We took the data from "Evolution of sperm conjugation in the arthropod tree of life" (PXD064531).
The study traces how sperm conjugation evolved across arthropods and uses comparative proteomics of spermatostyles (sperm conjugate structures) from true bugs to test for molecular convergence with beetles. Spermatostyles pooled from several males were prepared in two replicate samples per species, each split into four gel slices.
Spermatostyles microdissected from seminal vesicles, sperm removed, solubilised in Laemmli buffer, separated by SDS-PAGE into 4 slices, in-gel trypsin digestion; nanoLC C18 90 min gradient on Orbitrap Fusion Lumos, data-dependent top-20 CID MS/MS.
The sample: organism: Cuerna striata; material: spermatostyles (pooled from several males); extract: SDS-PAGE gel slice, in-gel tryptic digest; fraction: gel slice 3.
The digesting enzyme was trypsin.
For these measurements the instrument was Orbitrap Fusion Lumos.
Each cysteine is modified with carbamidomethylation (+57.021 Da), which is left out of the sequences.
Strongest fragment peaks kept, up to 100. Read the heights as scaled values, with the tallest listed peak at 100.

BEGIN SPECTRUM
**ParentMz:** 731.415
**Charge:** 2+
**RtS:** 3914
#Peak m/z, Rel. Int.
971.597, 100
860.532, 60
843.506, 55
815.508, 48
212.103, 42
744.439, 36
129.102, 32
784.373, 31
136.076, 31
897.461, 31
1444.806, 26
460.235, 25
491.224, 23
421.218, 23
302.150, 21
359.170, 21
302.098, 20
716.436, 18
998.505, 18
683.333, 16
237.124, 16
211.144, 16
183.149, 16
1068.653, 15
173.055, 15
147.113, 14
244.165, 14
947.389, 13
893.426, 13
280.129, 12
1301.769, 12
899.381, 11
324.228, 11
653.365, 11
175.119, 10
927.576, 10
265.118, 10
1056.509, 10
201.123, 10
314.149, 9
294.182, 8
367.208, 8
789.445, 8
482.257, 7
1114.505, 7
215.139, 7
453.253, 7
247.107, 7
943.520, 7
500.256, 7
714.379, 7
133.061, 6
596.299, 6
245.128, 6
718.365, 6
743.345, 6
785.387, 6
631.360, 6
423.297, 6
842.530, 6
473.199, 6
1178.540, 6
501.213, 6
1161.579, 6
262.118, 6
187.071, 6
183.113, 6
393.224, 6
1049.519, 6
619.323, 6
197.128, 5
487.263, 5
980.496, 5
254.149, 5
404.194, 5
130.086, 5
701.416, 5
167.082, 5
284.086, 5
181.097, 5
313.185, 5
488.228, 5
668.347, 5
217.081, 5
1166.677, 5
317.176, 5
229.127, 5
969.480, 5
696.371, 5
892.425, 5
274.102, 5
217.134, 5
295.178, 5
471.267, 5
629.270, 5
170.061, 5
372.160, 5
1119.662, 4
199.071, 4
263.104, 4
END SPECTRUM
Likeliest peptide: TYRPILVKPNFN - almost certain
Chemical formula: C69H108N18O17 | Monoisotopic mass: 1460.8140 Da | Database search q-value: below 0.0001 | Neutral mass: 1460.815 Da | Order not fixed by the main ion series: T1-Y2, P4-I5
Ions assigned:
* 133.061 = y1
* 136.076 = immonium Y
* 237.124 = a2
* 247.107 = b2-18
* 262.118 = y2-18
* 263.104 = y2-17
* 265.118 = b2
* 280.129 = y2
* 324.228 = int(PIL)
* 359.170 = int(PNF)
* 393.224 = a3
* 404.194 = b3-17
* 421.218 = b3
* 423.297 = int(PILV)
* 487.263 = int(KPNF)
* 491.224 = y4
* 500.256 = b4-18
* 619.323 = y5
* 631.360 = b5
* 744.439 = b6
* 815.508 = a7
* 843.506 = b7
* 971.597 = b8
* 1068.653 = b9
Probable second peptide in the scan: DGEYTLTSNSTFK/2 at m/z 731.84, with y1 147.113, b2 173.055, y2 294.182, b3 302.098, y4 482.257, y5 596.299, y6 683.333, y8 897.461, y10 1161.579